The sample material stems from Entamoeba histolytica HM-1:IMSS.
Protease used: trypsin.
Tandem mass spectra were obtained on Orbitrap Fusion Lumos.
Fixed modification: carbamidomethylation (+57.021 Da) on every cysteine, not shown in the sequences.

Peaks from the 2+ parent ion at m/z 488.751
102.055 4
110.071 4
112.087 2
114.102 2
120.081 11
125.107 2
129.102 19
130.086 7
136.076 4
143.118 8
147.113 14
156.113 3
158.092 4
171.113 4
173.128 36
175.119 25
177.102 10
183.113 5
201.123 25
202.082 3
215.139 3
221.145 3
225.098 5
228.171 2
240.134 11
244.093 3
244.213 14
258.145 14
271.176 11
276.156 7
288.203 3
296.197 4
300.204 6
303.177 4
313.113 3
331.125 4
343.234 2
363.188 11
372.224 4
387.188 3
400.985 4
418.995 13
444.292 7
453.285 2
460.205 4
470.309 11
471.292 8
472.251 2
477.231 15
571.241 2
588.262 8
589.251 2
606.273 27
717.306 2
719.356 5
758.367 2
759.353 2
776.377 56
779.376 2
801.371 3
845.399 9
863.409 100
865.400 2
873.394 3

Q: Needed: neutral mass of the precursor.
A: The calculation (m/z − 1.00728) × 2 returns 975.487 Da.

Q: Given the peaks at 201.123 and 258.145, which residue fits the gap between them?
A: A gap of 57.022 fits glycine (G), residue mass 57.021.

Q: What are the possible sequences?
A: ISGIENSEK [0.99]

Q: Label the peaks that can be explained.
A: y8 = 863.409 | y7 = 776.377 | a2 = 173.128 | y5 = 606.273 | b2 = 201.123 | y1-H2O = 129.102 | y4 = 477.231 | b3 = 258.145 | y1 = 147.113 | b3-H2O = 240.134 | y3 = 363.188 | y8-H2O = 845.399 | y5-H2O = 588.262 | int(GI-CO) = 143.118 | y1-NH3 = 130.086 | y2 = 276.156 | y6 = 719.356 | b2-H2O = 183.113 | int(GI) = 171.113 | imm. E = 102.055 | y4-NH3 = 460.205 | int(ENS) = 331.125 | int(NS) = 202.082 | int(SGIE) = 387.188 | int(EN) = 244.093 | int(ENS-H2O) = 313.113 | y7-NH3 = 759.353 | y5-NH3 = 589.251 | y7-H2O = 758.367